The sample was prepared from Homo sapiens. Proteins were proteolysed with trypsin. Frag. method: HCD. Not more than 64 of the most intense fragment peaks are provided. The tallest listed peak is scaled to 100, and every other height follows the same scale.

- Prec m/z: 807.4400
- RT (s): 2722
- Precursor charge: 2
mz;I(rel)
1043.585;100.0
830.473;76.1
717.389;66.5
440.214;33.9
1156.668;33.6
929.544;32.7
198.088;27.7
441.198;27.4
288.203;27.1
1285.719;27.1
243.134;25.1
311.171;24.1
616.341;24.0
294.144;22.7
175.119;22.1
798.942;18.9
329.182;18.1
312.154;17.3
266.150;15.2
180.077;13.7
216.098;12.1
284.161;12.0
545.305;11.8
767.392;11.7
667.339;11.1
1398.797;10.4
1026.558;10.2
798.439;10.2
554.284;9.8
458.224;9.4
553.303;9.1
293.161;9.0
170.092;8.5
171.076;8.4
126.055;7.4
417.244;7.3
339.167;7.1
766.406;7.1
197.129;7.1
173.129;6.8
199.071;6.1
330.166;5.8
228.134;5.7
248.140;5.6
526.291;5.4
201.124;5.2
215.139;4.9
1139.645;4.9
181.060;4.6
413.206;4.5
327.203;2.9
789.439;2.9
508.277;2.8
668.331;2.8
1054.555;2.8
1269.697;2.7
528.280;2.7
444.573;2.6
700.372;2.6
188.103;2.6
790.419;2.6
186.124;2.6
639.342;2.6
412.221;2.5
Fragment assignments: 175.119 = y1; 288.203 = y2; 417.244 = y3; 545.305 = y4; 616.341 = y5; 717.389 = y6; 830.473 = y7; 929.544 = y8; 1043.585 = y9; 1156.668 = y10; 1285.719 = y11; 1398.797 = y12; 216.098 = b2; 329.182 = b3; 458.224 = b4; 528.280 = y4-NH3; 1026.558 = y9-NH3; 1139.645 = y10-NH3; 198.088 = b2-H2O; 199.071 = b2-NH3; 311.171 = b3-H2O; 312.154 = b3-NH3; 440.214 = b4-H2O; 441.198 = b4-NH3; 553.303 = b5-H2O; 554.284 = b5-NH3; 667.339 = b6-H2O; 668.331 = b6-NH3; 766.406 = b7-H2O; 767.392 = b7-NH3; 188.103 = a2; 798.439 = parent-H2O++; 173.129 = internal SI-CO; 197.129 = internal IT-H2O; 201.124 = internal SI; 215.139 = internal IT; 228.134 = internal IN; 243.134 = internal IE; 327.203 = internal INV; 330.166 = internal SIE; 798.942 = parent-H2O++ M+1
Ranked matches:
1. QSIEINVITAQELR (very likely)
Mods: none | Mass error: -8.0 ppm | Protein: Purine nucleoside phosphorylase LACC1 (LACC1, Q8IV20) | Protein's organism: Homo sapiens